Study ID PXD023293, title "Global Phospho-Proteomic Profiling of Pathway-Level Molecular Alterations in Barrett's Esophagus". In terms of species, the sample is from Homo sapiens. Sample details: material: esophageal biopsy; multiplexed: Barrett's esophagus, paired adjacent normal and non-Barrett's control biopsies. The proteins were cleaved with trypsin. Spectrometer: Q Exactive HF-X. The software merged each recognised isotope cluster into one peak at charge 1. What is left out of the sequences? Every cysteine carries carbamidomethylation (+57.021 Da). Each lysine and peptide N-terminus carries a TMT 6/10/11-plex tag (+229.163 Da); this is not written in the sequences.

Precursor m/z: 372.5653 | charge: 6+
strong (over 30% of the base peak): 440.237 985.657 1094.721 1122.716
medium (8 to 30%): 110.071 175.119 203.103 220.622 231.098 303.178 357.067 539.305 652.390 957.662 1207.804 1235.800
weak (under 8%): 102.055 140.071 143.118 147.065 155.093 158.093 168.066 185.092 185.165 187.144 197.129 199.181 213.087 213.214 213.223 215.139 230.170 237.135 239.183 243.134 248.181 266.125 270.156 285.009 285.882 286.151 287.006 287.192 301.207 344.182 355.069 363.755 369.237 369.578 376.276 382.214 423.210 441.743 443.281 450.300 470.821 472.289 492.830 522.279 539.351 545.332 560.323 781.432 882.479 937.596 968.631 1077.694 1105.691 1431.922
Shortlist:
#1 RKLEHLITELVHQR, high, 99%
Mods: only the fixed ones
Mass error: +0.3 ppm
Cleavages seen: 10 of 13
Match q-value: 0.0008
Source protein: Cytoplasmic dynein 1 heavy chain 1 (DYNC1H1, Q14204)
Protein positions: 1806-1819
Organism: Homo sapiens
Observed mass: 2229.348 Da
Fragment assignments:
ion	m/z
y1 +R	175.119
y2 +Q	303.178
y3 +H	440.237
y3++	220.622
y4 +V	539.305
y4++	270.156
y5 +L	652.390
y6 +E	781.432
y7 +T	882.479
y7++	441.743
b4	985.657
b5 +H	1122.716
b6 +L	1235.800
b7+++ +I	450.300
y1-NH3	158.093
y2-NH3	286.151
y3-NH3	423.210
y4-NH3	522.279
y6-H2O++	382.214
b2-NH3++	363.755
b4-NH3	968.631
b5-NH3	1105.691
b8-H2O	1431.922
a4	957.662
a5	1094.721
a6	1207.804
internal-IT-CO	187.144
internal-IT-H2O	197.129
internal-TE-CO	203.103
internal-TE-H2O	213.087
internal-IT	215.139
internal-TE	231.098
internal-VH	237.135
internal-LE	243.134
internal-HQ	266.125
internal-ITE	344.182
imm E	102.055
imm H	110.071
cleaved tag	230.170